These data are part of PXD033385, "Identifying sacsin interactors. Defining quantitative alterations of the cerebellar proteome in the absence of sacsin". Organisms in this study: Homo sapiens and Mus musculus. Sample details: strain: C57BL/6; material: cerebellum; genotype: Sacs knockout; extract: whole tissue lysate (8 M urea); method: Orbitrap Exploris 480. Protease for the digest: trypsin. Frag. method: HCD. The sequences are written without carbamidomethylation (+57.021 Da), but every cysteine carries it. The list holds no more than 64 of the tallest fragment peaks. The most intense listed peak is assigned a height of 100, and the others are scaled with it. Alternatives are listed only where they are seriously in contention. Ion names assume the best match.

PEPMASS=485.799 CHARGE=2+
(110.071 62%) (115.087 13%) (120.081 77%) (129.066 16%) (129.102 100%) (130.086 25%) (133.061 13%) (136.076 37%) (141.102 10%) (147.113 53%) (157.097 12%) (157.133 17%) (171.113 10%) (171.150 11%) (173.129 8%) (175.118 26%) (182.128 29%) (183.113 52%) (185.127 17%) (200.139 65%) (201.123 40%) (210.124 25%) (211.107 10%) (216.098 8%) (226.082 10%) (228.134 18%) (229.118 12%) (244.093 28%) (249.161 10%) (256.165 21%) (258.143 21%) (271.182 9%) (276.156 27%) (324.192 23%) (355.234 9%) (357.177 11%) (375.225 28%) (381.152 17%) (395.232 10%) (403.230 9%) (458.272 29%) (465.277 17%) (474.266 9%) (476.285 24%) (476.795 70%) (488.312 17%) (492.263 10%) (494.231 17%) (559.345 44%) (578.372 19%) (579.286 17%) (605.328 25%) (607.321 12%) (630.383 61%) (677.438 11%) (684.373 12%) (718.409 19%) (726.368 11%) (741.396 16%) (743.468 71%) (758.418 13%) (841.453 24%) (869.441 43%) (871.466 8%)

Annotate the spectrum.
147.113 y1 | 276.156 y2 | 375.225 y3 | 488.312 y4 | 559.345 y5 | 630.383 y6 | 743.468 y7 | 228.134 b2 | 129.102 y1-18 | 130.086 y1-17 | 258.143 y2-18 | 210.124 b2-18 | 211.107 b2-17 | 324.192 b3-17 | 395.232 b4-17 | 578.372 b6-18 | 677.438 b7-18 | 200.139 a2 | 476.795 precursor-18^2+ | 256.165 internal-LAA | 355.234 internal-VLAA

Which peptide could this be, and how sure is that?
#1 QVLAAIVEK, probability 0.99